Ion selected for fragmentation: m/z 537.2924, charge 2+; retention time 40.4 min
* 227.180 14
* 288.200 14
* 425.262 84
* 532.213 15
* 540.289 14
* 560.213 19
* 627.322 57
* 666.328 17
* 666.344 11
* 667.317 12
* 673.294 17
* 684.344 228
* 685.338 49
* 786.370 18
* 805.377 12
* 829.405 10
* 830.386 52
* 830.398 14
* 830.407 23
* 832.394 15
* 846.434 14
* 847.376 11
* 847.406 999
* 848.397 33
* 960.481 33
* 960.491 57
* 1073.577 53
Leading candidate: LIYGSDHLR [confident, 99%]
PTMs: none
Calculated mass: 1072.5665 Da
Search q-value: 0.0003
Observed mass: 1072.570 Da
Residues the ladder does not order: L8-R9
Assignments:
y2 288.200
y3 425.262
y4 540.289
y5 627.322
y6-H2O 666.328
y6-NH3 667.317
y6 684.344
b7 786.370
y7-NH3 830.386
y7 847.406
y8 960.491
precursor 1073.577

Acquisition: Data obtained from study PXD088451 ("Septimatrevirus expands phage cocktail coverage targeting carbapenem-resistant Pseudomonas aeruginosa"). The peptides result from digestion with trypsin. These spectra were measured on timsTOF HT.